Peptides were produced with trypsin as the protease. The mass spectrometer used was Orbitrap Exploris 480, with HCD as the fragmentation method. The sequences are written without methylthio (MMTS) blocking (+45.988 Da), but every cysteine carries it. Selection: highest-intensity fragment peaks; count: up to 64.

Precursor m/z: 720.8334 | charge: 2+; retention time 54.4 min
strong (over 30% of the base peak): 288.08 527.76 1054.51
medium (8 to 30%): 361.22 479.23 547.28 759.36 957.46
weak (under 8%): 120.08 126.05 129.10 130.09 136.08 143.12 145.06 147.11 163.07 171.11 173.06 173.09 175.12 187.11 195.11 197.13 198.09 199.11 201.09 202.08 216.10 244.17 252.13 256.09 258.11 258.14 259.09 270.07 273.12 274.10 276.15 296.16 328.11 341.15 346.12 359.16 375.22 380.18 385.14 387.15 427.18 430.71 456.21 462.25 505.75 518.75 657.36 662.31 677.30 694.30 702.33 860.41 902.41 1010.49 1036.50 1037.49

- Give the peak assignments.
  y1 +R (175.12), y3 +SV (361.22), y5 +AD (547.28), y6 +D (662.31), y7 +P (759.36), y7++ (380.18), y8 +T (860.41), y8++ (430.71), y9 +P (957.46), y9++ (479.23), y10 +P (1054.51), y10++ (527.76), b2 +DG (173.06), b3 +D (288.08), b4 +V (387.15), y10-H2O (1036.50), y10-NH3 (1037.49), y10-H2O++ (518.75), b3-H2O (270.07), a2 (145.06), a4 (359.16), int(PT-CO) (171.11), int(SV) (187.11), int(PP) (195.11), int(VP) (197.13), int(PT) (199.11), int(ADS-H2O) (256.09), int(ADS) (274.10), int(PPT) (296.16)

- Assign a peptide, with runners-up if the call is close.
  DGDVPPTPDADSVR (99%)

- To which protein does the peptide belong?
  Uncharacterized protein (AXG93_2508s1210, A0A176WDG1), residues 289 to 302.